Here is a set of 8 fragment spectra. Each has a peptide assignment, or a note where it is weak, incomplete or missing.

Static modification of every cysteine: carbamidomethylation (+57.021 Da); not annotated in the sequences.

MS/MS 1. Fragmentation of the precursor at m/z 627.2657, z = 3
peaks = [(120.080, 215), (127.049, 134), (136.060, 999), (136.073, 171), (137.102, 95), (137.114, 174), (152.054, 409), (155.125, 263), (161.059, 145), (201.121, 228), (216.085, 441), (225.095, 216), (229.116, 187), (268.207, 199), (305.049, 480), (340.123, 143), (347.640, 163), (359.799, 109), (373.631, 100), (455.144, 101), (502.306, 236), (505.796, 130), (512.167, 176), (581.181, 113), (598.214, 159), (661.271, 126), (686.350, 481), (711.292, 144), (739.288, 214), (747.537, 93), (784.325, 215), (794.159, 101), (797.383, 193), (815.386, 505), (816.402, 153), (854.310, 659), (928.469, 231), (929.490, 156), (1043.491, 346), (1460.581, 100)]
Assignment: SHDDGNIDLES[+79.9663]DSFLK[+8.0142]
Confidence: 95%
Competing matches: SHDDGNIDLESDS[+79.9663]FLK[+8.0142], 5%
Too few site-determining ions to place the modification firmly.
From protein: Protein SON (SON, P18583)
Taxon: Homo sapiens
Peak annotations under the best match: y1 at 155.125, y2 at 268.207, y4 at 502.306, y6 at 784.325, b2 at 225.095, b3 at 340.123, b4 at 455.144, b5 at 512.167, b7 at 739.288, b8 at 854.310, y1-H2O at 137.114, y6-H3PO4 at 686.350, y7-H3PO4 at 815.386, y8-H3PO4 at 928.469, y9-H3PO4 at 1043.491, a7 at 711.292, ID-CO internal at 201.121, ID internal at 229.116, imm(F) at 120.080, y7-H3PO4 iso1 at 816.402

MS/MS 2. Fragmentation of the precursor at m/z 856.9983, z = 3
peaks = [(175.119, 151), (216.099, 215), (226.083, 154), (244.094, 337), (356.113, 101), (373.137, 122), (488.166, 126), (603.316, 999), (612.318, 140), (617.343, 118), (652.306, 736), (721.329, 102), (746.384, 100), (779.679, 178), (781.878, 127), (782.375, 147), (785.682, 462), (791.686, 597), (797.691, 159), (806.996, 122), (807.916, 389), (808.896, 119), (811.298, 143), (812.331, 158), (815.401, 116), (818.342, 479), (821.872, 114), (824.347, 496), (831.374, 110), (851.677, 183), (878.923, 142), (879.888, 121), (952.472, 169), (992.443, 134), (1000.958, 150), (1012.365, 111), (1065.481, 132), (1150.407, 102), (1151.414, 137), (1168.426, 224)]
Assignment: NEEDEGHSNSS[+79.9663]PRHS[+79.9663]EAATAQR
Confidence: 90%
From protein: Heterogeneous nuclear ribonucleoprotein D0 (HNRNPD, Q14103)
Taxon: Homo sapiens
Peak annotations: y1 at 175.119, y6 at 617.343, y7 at 746.384, y11++ at 652.306, b2 at 244.094, b3 at 373.137, b4 at 488.166, b7 at 811.298, b9 at 1012.365, y8-H3PO4 at 815.401, y9-H3PO4 at 952.472, y11-H3PO4++ at 603.316, y18-H3PO4++ at 992.443, b2-H2O at 226.083, b3-NH3 at 356.113, b11-H3PO4 at 1168.426, a2 at 216.099, precursor-H3PO4+++ at 824.347

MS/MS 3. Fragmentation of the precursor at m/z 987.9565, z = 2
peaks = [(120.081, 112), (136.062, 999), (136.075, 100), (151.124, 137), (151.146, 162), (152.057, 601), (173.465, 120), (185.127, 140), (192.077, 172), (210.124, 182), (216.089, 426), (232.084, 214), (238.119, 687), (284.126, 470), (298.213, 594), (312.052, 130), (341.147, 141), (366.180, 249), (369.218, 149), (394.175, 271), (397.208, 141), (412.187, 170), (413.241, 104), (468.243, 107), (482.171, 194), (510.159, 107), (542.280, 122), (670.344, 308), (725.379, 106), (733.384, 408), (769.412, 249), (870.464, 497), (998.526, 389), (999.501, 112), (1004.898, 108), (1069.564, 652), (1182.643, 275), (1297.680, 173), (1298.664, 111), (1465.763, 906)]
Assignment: SSS[+79.9663]PAPADIAQTVQEDLR[+10.0083]
Confidence: 70%
Competing matches: SS[+79.9663]SPAPADIAQTVQEDLR[+10.0083], 15%; S[+79.9663]SSPAPADIAQTVQEDLR[+10.0083], 10%
Too few site-determining ions to place the modification firmly.
From protein: Ras GTPase-activating protein-binding protein 1 (G3BP1, Q13283)
Taxon: Homo sapiens
Peak annotations under the best match: y1 at 185.127, y2 at 298.213, y3 at 413.241, y4 at 542.280, y5 at 670.344, y6 at 769.412, y7 at 870.464, y8 at 998.526, y9 at 1069.564, y10 at 1182.643, y11 at 1297.680, y13 at 1465.763, y13++ at 733.384, b5 at 510.159, b4-H3PO4 at 341.147, b5-H3PO4 at 412.187, a5 at 482.171, PAD internal at 284.126, PADI internal at 397.208, PADIA internal at 468.243, y11 iso1 at 1298.664

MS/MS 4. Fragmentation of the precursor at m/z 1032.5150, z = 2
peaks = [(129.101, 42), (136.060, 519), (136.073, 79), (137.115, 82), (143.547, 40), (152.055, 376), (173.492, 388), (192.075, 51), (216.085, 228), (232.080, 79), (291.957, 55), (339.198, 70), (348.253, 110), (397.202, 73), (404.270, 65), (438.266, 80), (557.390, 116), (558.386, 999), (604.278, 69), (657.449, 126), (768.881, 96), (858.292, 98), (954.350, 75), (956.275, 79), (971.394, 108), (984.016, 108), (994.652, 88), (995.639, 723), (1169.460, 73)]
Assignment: none found

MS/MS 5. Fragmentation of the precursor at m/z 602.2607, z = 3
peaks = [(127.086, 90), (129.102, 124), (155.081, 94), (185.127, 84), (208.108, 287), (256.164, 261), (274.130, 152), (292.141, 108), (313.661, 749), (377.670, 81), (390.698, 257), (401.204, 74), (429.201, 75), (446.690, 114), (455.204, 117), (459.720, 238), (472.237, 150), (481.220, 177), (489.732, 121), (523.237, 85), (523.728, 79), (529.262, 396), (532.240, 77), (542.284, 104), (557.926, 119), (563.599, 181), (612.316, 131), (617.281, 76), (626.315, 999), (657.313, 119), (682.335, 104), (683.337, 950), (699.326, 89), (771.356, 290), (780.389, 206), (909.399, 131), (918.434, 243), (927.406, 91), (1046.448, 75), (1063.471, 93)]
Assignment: GPHHLDNSS[+79.9663]PGPGSEAR[+10.0083]
Confidence: 65%
Competing matches: GPHHLDNS[+79.9663]SPGPGSEAR[+10.0083], 35%
Too few site-determining ions to place the modification firmly.
From protein: Ataxin-2-like protein (ATXN2L, Q8WWM7)
Taxon: Homo sapiens
Peak annotations under the best match: y1 at 185.127, y2 at 256.164, y4 at 472.237, y5 at 529.262, y6 at 626.315, y6++ at 313.661, y7 at 683.337, y8 at 780.389, y8++ at 390.698, b2 at 155.081, b3 at 292.141, b4 at 429.201, b5 at 542.284, b6 at 657.313, b7 at 771.356, b3-H2O at 274.130, b7-NH3++ at 377.670, b9-H3PO4 at 927.406, a2 at 127.086, a4 at 401.204

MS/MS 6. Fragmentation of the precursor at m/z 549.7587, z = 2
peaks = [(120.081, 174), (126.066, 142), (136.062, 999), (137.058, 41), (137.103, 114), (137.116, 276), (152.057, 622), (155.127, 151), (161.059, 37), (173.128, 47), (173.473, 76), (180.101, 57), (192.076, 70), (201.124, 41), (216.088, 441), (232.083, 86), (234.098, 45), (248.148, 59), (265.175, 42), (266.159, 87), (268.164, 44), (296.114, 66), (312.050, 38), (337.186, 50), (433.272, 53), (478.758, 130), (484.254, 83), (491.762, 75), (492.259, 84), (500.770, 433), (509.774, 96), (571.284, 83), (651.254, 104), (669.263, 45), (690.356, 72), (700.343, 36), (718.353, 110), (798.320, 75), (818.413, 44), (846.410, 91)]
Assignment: R[+10.0083]TS[+79.9663]FSFQK[+8.0142]
Confidence: 90%
From protein: Target of rapamycin complex 2 subunit MAPKAP1 (MAPKAP1, Q9BPZ7)
Taxon: Homo sapiens
Peak annotations: y1 at 155.127, b2 at 268.164, b5 at 669.263, y1-H2O at 137.116, y2-H2O at 265.175, y2-NH3 at 266.159, b3-H3PO4 at 337.186, b4-H3PO4 at 484.254, b5-H3PO4 at 571.284, b5-H2O at 651.254, b6-H3PO4 at 718.353, b6-H2O at 798.320, b7-H3PO4 at 846.410, precursor-H3PO4++ at 500.770, imm(F) at 120.081

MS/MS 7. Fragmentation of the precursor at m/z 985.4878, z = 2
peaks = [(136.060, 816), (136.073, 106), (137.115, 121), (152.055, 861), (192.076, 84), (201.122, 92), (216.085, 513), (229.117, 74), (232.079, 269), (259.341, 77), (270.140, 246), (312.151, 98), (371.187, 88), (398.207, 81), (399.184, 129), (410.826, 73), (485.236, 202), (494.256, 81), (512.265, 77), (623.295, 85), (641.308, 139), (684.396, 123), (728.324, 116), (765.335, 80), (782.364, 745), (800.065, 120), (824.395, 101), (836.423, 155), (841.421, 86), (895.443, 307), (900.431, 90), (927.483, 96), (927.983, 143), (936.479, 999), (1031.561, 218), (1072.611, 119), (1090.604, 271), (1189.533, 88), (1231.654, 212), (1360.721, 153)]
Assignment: SLS[+79.9663]ELESLK[+8.0142]LPAESNEK[+8.0142]
Confidence: 95%
From protein: Oxysterol-binding protein 1 (OSBP, P22059)
Taxon: Homo sapiens
Peak annotations: y3 at 398.207, y4 at 485.236, y7 at 782.364, y8 at 895.443, y9 at 1031.561, y11 at 1231.654, y12 at 1360.721, b2 at 201.122, y1-H2O at 137.115, y7-NH3 at 765.335, y15-H3PO4++ at 836.423, b3-H3PO4 at 270.140, b4-H3PO4 at 399.184, b5-H3PO4 at 512.265, b6-H3PO4 at 641.308, b7-H3PO4 at 728.324, b8-H3PO4 at 841.421, b10-H3PO4 at 1090.604, precursor-H3PO4++ at 936.479

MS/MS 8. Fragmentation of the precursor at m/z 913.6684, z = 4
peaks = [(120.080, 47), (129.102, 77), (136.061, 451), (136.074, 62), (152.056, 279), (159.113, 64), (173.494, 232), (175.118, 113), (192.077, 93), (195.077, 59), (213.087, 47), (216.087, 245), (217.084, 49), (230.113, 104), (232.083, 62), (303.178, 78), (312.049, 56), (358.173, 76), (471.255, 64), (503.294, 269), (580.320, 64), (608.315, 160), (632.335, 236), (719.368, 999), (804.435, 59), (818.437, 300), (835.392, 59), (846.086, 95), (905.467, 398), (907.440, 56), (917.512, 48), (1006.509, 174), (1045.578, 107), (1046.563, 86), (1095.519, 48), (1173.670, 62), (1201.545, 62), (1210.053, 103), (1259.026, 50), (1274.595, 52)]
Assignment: TQQLHPVLQKPS[+79.9663]VFGNDSDDDDETSVSESLQR
Confidence: 60%
Competing matches: TQQLHPVLQKPSVFGNDS[+79.9663]DDDDETSVSESLQR, 40%
Too few site-determining ions to place the modification firmly.
From protein: Nuclear speckle splicing regulatory protein 1 (NSRP1, Q9H0G5)
Taxon: Homo sapiens
Peak annotations under the best match: y1 at 175.118, y2 at 303.178, y4 at 503.294, y5 at 632.335, y6 at 719.368, y7 at 818.437, y8 at 905.467, y9 at 1006.509, b2 at 230.113, b3 at 358.173, b4 at 471.255, b5 at 608.315, b7 at 804.435, b8 at 917.512, b9 at 1045.578, b10 at 1173.670, b21++ at 1201.545, b2-NH3 at 213.087, b22-H3PO4++ at 1210.053, b23-H3PO4++ at 1274.595, a5 at 580.320, SE internal at 217.084, imm(F) at 120.080

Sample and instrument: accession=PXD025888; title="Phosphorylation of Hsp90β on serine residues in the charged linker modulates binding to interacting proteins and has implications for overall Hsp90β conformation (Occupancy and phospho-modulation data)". Source organism: Homo sapiens. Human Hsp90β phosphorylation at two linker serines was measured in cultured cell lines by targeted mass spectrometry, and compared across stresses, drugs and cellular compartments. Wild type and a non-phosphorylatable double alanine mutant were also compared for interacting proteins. The measurements were made on Orbitrap Fusion.